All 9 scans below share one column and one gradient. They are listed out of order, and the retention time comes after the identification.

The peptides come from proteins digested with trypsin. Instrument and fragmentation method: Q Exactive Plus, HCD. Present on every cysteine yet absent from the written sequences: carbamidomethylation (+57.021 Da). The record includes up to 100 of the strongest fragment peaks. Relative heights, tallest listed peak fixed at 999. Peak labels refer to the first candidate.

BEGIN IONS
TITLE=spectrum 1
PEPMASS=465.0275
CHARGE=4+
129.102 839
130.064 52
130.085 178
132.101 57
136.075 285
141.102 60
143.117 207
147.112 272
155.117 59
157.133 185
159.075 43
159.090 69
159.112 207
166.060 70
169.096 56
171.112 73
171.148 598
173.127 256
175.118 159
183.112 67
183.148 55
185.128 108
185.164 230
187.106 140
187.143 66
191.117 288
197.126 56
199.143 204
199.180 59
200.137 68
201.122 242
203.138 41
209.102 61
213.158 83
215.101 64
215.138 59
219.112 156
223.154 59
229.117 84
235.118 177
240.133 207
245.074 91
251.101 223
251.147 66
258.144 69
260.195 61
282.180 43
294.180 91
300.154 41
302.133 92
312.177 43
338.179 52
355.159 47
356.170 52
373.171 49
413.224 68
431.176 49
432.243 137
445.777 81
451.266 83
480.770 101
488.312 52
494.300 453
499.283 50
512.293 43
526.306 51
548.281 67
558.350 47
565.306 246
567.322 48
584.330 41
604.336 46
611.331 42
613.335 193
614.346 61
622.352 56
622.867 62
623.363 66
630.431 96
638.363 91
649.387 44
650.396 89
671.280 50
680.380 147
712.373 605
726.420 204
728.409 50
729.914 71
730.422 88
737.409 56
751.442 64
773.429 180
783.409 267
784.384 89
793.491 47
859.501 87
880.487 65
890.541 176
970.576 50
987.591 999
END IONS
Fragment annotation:
- y1, 147.11
- y2, 260.20
- y5, 630.43
- y6, 793.49
- y7, 890.54
- y7^2, 445.78
- y8, 987.59
- y8^2, 494.30
- y9^2, 558.35
- y10^2, 622.87
- y11^2, 680.38
- y12^2, 729.91
- y13^2, 773.43
- b2, 199.14
- y1-H2O, 129.10
- y1-NH3, 130.09
- y3-NH3^2, 200.14
- a2, 171.15
- int. SVD, 302.13
- int. DEK-H2O, 355.16
- int. DEK, 373.17
- int. SVDE, 431.18
- int. PPYTIR, 728.41
- imm(Y), 136.08
- y10^2 isotope, 623.36
- y12^2 isotope, 730.42
Putative peptide: VVLSVDEKPPYTIRLK
Reliability: 99%
Elution time: 88.4 minutes

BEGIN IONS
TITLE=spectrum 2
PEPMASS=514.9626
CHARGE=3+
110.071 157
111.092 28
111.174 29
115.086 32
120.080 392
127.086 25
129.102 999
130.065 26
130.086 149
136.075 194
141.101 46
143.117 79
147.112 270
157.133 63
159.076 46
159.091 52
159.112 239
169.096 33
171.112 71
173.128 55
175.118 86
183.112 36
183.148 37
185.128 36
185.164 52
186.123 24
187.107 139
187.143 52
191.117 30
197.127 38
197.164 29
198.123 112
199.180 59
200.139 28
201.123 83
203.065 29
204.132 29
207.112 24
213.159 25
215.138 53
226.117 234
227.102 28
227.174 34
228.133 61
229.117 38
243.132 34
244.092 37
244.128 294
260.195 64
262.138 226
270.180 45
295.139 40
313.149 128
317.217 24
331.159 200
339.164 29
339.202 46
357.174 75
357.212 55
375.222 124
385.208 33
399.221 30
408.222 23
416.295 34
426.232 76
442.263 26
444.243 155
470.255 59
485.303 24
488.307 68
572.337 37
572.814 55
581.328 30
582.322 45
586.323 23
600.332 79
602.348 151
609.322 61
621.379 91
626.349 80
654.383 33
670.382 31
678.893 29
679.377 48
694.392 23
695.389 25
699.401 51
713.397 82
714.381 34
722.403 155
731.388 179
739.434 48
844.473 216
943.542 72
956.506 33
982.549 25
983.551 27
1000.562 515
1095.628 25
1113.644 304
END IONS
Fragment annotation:
- y1, 147.11
- y2, 262.14
- y3, 375.22
- y4, 488.31
- y5, 602.35
- y6, 731.39
- y7, 844.47
- y8, 943.54
- y9, 1000.56
- y10, 1113.64
- y11^2, 621.38
- y12^2, 678.89
- y13^2, 722.40
- b2, 187.11
- b6, 600.33
- b7, 699.40
- y1-H2O, 129.10
- y1-NH3, 130.09
- y2-H2O, 244.13
- y3-H2O, 357.21
- y9-H2O, 982.55
- y10-H2O, 1095.63
- y13-H2O^2, 713.40
- b2-H2O, 169.10
- b6-H2O, 582.32
- a2, 159.11
- a6, 572.34
- int. IG-CO, 143.12
- int. IG, 171.11
- int. VI-CO, 185.16
- int. LL-CO, 199.18
- int. NL-CO, 200.14
- int. LD-CO, 201.12
- int. SD, 203.07
- int. VI, 213.16
- int. IE-CO, 215.14
- int. LL, 227.17
- int. NL, 228.13
- int. LD, 229.12
- int. IE, 243.13
- int. EN, 244.09
- int. IGV, 270.18
- int. SDK-H2O, 313.15
- int. SDK, 331.16
- int. IEN-H2O, 339.16
- int. IEN, 357.17
- int. GVIE, 399.22
- int. SDKI, 444.24
- int. IENL, 470.26
- y9-H2O isotope, 983.55
Putative peptide: VSDKIGVIENLLDK
Reliability: 99%
Elution time: 101.2 minutes

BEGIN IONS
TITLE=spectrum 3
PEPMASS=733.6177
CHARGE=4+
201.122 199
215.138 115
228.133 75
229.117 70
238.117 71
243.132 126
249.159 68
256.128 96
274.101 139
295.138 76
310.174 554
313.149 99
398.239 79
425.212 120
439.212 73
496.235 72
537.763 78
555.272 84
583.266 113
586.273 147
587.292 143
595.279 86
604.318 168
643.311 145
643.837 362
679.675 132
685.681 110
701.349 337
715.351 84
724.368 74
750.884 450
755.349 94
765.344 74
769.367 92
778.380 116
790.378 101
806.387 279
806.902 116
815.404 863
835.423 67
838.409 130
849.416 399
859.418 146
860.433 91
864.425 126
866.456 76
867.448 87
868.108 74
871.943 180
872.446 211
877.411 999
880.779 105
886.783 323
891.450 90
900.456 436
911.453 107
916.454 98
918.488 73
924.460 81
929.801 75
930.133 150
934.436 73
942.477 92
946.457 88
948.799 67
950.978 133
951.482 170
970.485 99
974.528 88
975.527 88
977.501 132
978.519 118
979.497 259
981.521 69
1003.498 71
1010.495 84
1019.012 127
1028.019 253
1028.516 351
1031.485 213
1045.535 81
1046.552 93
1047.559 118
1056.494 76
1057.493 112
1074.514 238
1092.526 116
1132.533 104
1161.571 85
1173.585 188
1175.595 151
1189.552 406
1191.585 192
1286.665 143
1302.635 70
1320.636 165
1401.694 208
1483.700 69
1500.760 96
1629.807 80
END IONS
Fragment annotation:
- y2, 310.17
- y3, 439.21
- y4, 496.24
- y5, 583.27
- y7, 755.35
- y8, 911.45
- y9, 1074.51
- y9^2, 537.76
- y10, 1173.59
- y10^2, 587.29
- y11, 1286.67
- y11^2, 643.84
- y12, 1401.69
- y12^2, 701.35
- y13, 1500.76
- y13^2, 750.88
- y14, 1629.81
- y14^2, 815.40
- y15^2, 871.94
- y16^2, 900.46
- y17^2, 950.98
- y18^2, 979.50
- y19^2, 1028.02
- y19^3, 685.68
- y25^3, 886.78
- y26^3, 929.80
- y27^3, 948.80
- b3, 274.10
- b7, 643.31
- b9, 877.41
- b11, 1031.49
- b12, 1132.53
- b13, 1189.55
- b13^2, 595.28
- b14, 1302.64
- y9-NH3, 1057.49
- y16-H2O^2, 891.45
- y18-H2O^2, 970.49
- y19-H2O^2, 1019.01
- b13-H2O^2, 586.27
- a9, 849.42
- int. EV-CO, 201.12
- int. IE-CO, 215.14
- int. EV, 229.12
- int. PGT-H2O, 238.12
- int. IE, 243.13
- int. PGT, 256.13
- int. PGTG, 313.15
- int. PGTGIE, 555.27
- y15^2 isotope, 872.45
- y26^3 isotope, 930.13
- y17^2 isotope, 951.48
- y19^2 isotope, 1028.52
Putative peptide: SGEGGVRYAPGTGIEVDLVYRATSGEYK
Reliability: 99%
Elution time: 97.4 minutes

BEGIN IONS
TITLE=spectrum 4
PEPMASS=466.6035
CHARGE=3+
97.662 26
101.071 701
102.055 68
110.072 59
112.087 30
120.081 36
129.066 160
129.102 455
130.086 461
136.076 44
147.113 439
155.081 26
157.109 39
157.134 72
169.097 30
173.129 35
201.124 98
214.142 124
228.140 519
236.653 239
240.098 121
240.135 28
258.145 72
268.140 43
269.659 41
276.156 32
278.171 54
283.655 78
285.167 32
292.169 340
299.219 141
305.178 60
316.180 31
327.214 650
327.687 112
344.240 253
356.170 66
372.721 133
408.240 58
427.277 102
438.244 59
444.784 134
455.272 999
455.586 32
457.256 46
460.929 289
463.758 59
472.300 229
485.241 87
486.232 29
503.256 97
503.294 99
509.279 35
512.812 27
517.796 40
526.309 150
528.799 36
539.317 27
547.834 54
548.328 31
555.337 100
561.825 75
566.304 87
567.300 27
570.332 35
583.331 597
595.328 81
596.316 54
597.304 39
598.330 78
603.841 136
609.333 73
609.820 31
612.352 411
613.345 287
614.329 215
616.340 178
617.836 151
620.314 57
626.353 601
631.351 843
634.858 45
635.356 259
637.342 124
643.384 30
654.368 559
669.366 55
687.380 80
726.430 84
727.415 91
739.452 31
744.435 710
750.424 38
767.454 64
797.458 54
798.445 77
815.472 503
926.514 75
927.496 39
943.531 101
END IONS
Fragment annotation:
- y1, 147.11
- y2, 276.16
- y4, 503.29
- y5, 631.35
- y5^2, 316.18
- y6, 744.44
- y6^2, 372.72
- y7, 815.47
- y7^2, 408.24
- y8, 943.53
- b3, 327.21
- b4, 455.27
- b4^2, 228.14
- b5, 583.33
- b5^2, 292.17
- b6, 654.37
- b6^2, 327.69
- b7, 767.45
- b9^2, 526.31
- b10^2, 561.83
- b11^2, 626.35
- y1-H2O, 129.10
- y1-NH3, 130.09
- y2-H2O, 258.15
- y5-H2O, 613.35
- y5-NH3, 614.33
- y6-H2O, 726.43
- y6-NH3, 727.42
- y7-H2O, 797.46
- y7-NH3, 798.45
- y8-NH3^2, 463.76
- y11-H2O^2, 612.35
- b4-NH3, 438.24
- b5-NH3, 566.30
- b5-NH3^2, 283.66
- b6-NH3, 637.34
- b7-NH3, 750.42
- b9-NH3^2, 517.80
- b11-NH3^2, 617.84
- a3, 299.22
- a4, 427.28
- a5, 555.34
- a7, 739.45
- precursor-NH3^3, 460.93
- int. QR, 285.17
- imm(Q), 101.07
- imm(E), 102.06
- imm(R-NH3), 112.09
Putative peptide: RAVQQAIQRAEK
Reliability: 99%
Elution time: 18.5 minutes

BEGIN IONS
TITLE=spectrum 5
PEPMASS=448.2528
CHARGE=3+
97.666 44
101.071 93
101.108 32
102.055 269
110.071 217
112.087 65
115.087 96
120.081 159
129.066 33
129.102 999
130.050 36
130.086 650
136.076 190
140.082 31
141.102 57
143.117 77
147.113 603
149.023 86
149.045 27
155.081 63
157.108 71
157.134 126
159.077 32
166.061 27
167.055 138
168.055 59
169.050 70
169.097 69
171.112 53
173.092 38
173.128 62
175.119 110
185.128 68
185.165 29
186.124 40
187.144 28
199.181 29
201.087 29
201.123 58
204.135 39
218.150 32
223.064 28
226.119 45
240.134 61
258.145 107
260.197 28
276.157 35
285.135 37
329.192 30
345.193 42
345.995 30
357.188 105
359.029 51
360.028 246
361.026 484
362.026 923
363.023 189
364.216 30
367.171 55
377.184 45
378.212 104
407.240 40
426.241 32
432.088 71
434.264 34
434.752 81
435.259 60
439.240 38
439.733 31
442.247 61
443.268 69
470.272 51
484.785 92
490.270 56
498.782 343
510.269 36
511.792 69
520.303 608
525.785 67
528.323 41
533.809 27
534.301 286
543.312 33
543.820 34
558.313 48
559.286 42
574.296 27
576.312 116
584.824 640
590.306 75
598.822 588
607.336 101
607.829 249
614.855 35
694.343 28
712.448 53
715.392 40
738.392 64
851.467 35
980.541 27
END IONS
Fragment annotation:
- y1, 147.11
- y2, 276.16
- b3, 357.19
- b4, 470.27
- b6^2, 378.21
- b7^2, 434.75
- b8^2, 498.78
- b9^2, 534.30
- b10^2, 598.82
- y1-H2O, 129.10
- y1-NH3, 130.09
- y2-H2O, 258.15
- y10-H2O^2, 584.82
- b6-NH3, 738.39
- b7-NH3, 851.47
- b7-NH3^2, 426.24
- b8-NH3^2, 490.27
- b9-NH3^2, 525.79
- b10-NH3^2, 590.31
- a3, 329.19
- precursor-H2O^3, 442.25
- imm(Q), 101.07
- imm(K), 101.11
- imm(E), 102.06
- imm(R-NH3), 112.09
Putative peptide: RAELERLQAEK
Reliability: 99%
Elution time: 26.6 minutes

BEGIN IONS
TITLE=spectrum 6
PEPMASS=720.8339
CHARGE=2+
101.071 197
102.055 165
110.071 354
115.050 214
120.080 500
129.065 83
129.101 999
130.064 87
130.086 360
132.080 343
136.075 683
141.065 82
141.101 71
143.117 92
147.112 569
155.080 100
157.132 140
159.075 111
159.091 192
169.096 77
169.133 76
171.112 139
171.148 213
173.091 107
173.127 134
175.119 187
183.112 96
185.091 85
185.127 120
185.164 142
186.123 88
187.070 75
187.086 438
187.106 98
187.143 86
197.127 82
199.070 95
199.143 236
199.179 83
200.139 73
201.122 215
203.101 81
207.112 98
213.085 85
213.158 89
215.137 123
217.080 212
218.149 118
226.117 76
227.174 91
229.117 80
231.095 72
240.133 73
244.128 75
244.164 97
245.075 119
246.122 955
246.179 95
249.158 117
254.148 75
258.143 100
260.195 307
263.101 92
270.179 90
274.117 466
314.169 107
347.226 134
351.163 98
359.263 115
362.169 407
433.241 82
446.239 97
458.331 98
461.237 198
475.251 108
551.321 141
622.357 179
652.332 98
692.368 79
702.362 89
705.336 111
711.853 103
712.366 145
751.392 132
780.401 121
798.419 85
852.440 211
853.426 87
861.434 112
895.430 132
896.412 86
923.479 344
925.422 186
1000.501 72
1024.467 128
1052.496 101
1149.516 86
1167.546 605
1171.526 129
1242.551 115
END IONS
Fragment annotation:
- y1, 147.11
- y2, 246.18
- y3, 347.23
- y5, 551.32
- y6, 622.36
- y7, 751.39
- y8, 852.44
- y9, 923.48
- y11, 1167.55
- b2, 274.12
- y1-H2O, 129.10
- y1-NH3, 130.09
- a2, 246.12
- imm(E), 102.06
- imm(F), 120.08
- imm(W), 159.09
Putative peptide: SWDEATEAGFTVK
Reliability: 99%
Elution time: 73.8 minutes

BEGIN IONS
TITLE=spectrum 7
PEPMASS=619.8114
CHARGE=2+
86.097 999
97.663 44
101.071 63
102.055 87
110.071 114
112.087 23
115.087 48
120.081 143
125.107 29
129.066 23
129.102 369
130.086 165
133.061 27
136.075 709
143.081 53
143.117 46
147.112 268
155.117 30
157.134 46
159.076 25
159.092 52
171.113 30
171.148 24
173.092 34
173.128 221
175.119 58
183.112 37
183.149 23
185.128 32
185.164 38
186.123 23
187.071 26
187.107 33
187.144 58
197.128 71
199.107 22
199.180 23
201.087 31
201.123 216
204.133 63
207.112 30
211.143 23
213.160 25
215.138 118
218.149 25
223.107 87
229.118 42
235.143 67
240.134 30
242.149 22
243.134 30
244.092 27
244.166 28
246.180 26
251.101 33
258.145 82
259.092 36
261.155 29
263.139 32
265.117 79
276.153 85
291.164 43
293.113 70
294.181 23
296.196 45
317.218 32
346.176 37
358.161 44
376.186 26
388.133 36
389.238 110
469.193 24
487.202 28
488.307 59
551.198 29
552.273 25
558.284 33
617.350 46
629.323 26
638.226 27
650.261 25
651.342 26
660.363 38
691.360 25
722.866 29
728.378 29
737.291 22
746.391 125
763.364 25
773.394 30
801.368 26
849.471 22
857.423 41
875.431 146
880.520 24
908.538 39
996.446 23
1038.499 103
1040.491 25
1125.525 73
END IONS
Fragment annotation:
- y1, 147.11
- y2, 276.15
- y3, 389.24
- y4, 488.31
- y5, 617.35
- y6, 746.39
- y7, 875.43
- y8, 1038.50
- y9, 1125.53
- b2, 201.12
- y1-H2O, 129.10
- y1-NH3, 130.09
- y2-H2O, 258.15
- y6-H2O, 728.38
- y7-H2O, 857.42
- b2-H2O, 183.11
- b3-H2O, 346.18
- a2, 173.13
- int. VI-CO, 185.16
- int. VI, 213.16
- int. IE-CO, 215.14
- int. SY-CO, 223.11
- int. EV, 229.12
- int. IE, 243.13
- int. SY, 251.10
- int. EE, 259.09
- int. YE-CO, 265.12
- int. YE, 293.11
- int. EEV, 358.16
- int. EEE, 388.13
- int. EEEV, 487.20
- int. YEEE, 551.20
- imm(L/I), 86.10
- imm(E), 102.06
- imm(Y), 136.08
Putative peptide: LSYEEEVIEK
Reliability: 99%
Elution time: 58.6 minutes

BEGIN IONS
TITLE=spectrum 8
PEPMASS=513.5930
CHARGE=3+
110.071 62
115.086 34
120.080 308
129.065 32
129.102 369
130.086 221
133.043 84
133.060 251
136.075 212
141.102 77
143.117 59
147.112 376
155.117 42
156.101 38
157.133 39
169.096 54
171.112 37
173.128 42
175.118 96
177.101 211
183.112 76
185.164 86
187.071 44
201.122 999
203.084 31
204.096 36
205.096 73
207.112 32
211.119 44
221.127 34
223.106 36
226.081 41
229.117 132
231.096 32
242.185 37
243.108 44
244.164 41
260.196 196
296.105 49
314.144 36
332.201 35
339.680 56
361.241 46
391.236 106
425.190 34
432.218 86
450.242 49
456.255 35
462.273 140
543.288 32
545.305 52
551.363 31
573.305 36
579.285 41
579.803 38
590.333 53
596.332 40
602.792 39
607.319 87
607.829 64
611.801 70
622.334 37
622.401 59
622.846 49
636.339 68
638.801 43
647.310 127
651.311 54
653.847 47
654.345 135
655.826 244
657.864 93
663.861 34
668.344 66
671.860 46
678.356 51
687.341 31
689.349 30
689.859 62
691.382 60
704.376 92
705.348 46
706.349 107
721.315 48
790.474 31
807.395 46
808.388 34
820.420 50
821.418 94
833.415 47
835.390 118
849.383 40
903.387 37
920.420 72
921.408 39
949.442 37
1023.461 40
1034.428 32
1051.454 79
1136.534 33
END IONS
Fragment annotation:
- y1, 147.11
- y2, 260.20
- y3, 391.24
- y4, 462.27
- y5, 590.33
- y6, 704.38
- y7, 833.42
- y11^2, 655.83
- b2, 229.12
- b4, 456.26
- b5, 543.29
- b6, 706.35
- b7, 835.39
- b8, 949.44
- y1-H2O, 129.10
- y1-NH3, 130.09
- y2-H2O, 242.19
- y5-NH3, 573.31
- y6-NH3, 687.34
- y10-NH3^2, 611.80
- y11-NH3^2, 647.31
- a2, 201.12
- a6, 678.36
- a7, 807.40
- int. AM, 203.08
- int. NQ, 243.11
- int. NQA, 314.14
- imm(Y), 136.08
Putative peptide: DLARSYENQAMLK
Reliability: 99%
Elution time: 59.6 minutes

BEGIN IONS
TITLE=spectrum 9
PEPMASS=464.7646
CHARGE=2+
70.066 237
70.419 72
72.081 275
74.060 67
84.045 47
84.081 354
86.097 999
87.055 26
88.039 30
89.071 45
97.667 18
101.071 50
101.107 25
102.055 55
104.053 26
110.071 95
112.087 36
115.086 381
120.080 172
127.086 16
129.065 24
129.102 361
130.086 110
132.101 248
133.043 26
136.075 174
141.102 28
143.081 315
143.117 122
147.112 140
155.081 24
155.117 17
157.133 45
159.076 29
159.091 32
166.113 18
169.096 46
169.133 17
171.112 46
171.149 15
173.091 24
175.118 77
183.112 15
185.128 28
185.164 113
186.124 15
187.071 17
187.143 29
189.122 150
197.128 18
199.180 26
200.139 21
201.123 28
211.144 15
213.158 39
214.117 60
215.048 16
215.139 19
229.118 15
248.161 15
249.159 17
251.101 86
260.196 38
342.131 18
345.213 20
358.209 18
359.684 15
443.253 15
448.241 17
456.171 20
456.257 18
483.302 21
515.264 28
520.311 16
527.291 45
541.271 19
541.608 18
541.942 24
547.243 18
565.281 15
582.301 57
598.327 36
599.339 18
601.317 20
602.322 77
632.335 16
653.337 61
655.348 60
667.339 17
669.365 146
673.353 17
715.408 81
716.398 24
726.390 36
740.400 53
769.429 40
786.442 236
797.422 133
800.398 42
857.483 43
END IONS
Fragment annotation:
- y1, 132.10
- y2, 189.12
- y6, 602.32
- y7, 715.41
- y7^2, 358.21
- y8, 786.44
- y9, 857.48
- b2, 143.08
- b3, 214.12
- b5, 483.30
- b7, 669.37
- b8, 740.40
- b9, 797.42
- y2-H2O, 171.11
- a2, 115.09
- a3, 186.12
- a9, 769.43
- int. AG-CO, 101.07
- int. AG, 129.07
- int. AL-CO, 157.13
- int. AD-CO, 159.08
- int. AL, 185.13
- int. AD, 187.07
- int. LRAD, 456.26
- imm(L/I), 86.10
- imm(D), 88.04
- imm(R-NH3), 112.09
Putative peptide: AAALRADAGL
Reliability: 99%
Elution time: 49.2 minutes